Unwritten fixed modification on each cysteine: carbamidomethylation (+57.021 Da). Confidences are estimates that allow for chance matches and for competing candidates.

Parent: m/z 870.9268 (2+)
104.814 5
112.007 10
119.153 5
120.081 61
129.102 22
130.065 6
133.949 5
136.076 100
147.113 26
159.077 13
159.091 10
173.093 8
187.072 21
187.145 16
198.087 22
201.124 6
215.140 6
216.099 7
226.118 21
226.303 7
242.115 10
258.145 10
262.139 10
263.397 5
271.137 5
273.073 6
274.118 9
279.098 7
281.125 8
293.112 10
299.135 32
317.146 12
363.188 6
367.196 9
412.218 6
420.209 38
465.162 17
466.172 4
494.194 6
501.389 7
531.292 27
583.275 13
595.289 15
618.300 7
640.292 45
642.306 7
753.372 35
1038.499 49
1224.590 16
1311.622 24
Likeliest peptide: GSATLSWGIDLGYGTDK
Match confidence: 99%
Mass error: +1.4 ppm
Bonds covered: 12 of 16
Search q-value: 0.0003
Ion assignments:
147.113	y1 +K
262.139	y2 +D
363.188	y3 +T
420.209	y4 +G
583.275	y5 +Y
640.292	y6 +G
753.372	y7 +L
1038.499	y10 +GID
1224.590	y11 +W
1311.622	y12 +S
216.099	b3 +GSA
317.146	b4 +T
129.102	y1-H2O
198.087	b3-H2O
299.135	b4-H2O
412.218	b5-H2O
159.077	int. SA
173.093	int. AT
187.145	int. TL-CO
201.124	int. LS
215.140	int. TL
274.118	int. SW
136.076	immonium Y
159.091	immonium W

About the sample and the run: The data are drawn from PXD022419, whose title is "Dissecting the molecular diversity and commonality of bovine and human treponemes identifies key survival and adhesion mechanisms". Sample conditions: organism: Treponema pedis; material: cell pellet. The digestion used trypsin. Instrument: Q Exactive.